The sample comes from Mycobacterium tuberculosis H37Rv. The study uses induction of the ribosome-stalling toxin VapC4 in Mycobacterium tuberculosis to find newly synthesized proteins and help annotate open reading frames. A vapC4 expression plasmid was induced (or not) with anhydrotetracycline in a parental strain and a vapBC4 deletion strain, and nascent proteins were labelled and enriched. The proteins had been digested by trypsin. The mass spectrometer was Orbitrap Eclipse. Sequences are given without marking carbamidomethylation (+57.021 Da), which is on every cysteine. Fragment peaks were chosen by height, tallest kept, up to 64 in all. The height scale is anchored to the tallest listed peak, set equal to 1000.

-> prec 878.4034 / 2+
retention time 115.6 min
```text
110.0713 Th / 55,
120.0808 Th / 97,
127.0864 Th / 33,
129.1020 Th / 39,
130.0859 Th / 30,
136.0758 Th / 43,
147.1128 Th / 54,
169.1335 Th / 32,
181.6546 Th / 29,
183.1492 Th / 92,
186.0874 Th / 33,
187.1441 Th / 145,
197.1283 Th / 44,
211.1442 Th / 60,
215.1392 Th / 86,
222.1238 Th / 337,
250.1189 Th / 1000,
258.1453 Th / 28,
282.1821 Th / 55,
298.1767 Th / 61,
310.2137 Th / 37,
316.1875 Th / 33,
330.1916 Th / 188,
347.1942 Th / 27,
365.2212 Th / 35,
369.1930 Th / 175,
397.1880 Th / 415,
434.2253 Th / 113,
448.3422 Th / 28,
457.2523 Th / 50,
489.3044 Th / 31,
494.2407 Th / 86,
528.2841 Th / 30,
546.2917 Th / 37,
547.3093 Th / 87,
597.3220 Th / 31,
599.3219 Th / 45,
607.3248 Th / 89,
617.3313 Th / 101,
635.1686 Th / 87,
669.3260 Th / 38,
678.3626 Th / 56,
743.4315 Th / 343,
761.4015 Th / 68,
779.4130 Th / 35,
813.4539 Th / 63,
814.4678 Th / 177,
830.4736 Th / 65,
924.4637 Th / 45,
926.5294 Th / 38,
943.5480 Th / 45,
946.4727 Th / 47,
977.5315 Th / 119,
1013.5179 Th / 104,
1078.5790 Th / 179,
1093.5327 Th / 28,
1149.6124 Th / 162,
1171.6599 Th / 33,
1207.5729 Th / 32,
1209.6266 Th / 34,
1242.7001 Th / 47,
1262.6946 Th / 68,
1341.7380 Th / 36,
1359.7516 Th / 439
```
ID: GQESFNFGEFFAFTK
Reliability: 90%
Could also be: none close
Modifications: none
Elemental formula: C84H110N18O24
Monoisotopic mass: 1754.7940 Da
Precursor error: -1.0 ppm
Backbone bonds with an ion: 5 of 14
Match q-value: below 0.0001
Source protein: Cytochrome bc1 complex Rieske iron-sulfur subunit (qcrA, P9WH23)
Protein's organism: Mycobacterium tuberculosis
Order not shown by the fragments: G1-Q2, E3-F5, G8-T14
Assigned peaks: imm F 120.0808, y1 147.1128, y8 946.4727, y1-H2O 129.1020, b2 186.0874, y10 1207.5729, y1-NH3 130.0859, y9 1093.5327